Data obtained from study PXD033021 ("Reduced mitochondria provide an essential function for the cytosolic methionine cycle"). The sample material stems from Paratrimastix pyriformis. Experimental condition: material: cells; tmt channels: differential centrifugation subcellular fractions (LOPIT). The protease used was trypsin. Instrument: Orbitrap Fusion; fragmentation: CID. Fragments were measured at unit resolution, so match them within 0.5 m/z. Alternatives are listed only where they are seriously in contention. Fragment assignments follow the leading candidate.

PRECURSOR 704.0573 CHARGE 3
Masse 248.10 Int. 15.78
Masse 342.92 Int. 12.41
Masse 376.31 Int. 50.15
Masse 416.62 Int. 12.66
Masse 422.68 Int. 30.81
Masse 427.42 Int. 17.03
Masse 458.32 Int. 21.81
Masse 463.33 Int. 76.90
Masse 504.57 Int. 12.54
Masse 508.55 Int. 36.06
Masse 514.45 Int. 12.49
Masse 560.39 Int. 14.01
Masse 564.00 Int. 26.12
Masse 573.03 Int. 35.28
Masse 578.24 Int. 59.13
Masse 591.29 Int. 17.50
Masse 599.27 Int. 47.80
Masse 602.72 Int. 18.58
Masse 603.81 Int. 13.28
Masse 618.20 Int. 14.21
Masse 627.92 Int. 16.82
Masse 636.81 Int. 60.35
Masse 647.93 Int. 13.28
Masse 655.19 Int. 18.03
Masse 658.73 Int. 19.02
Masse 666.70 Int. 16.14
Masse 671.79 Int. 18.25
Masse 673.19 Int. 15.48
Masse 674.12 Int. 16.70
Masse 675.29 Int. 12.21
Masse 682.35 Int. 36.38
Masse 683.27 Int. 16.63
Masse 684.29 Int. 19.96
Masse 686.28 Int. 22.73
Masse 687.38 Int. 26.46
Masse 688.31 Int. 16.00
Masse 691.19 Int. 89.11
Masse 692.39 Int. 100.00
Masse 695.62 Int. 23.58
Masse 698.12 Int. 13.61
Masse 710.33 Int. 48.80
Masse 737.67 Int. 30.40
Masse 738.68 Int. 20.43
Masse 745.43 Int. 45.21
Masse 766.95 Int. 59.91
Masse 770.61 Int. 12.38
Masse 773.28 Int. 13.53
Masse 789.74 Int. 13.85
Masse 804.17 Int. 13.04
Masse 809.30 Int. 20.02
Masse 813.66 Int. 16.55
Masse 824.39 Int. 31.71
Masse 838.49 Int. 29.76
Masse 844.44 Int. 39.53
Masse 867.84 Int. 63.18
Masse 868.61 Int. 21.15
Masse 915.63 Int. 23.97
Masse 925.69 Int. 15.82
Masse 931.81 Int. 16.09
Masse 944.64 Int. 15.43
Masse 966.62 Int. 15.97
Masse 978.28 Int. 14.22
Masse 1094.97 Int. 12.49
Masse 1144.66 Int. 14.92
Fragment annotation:
ion	m/z
y1	376.31
b8++	458.32
y2	463.33
b9++	508.55
b10-H2O++	564.00
b10++	573.03
y3	578.24
b11-H2O++	627.92
b11++	636.81
p-H2O+++	698.12
b12++	710.33
b6	745.43
b13++	766.95
b14++	824.39
y5	838.49
b7	844.44
b15++	867.84
b8	915.63
y6	966.62
b10	1144.66
Peptide candidates:
1. [TMT6plex]-SAQTGAVATQQFLDSK[TMT6plex], probability 0.99
Modified residues: a TMT 6/10/11-plex tag on the N-terminus and a TMT 6/10/11-plex tag on K16
Formula: C86[13C]8H154N22[15N]2O30
Calculated monoisotopic mass: 2109.1472 Da
Explained intensity: 45%
Protein match: Dynein heavy chain 1 (PAPYR_1981, A0ABQ8UXC6)
Residues: 2399-2414
Neutral mass: 2109.150 Da
Stretches of unproven order: S1-A6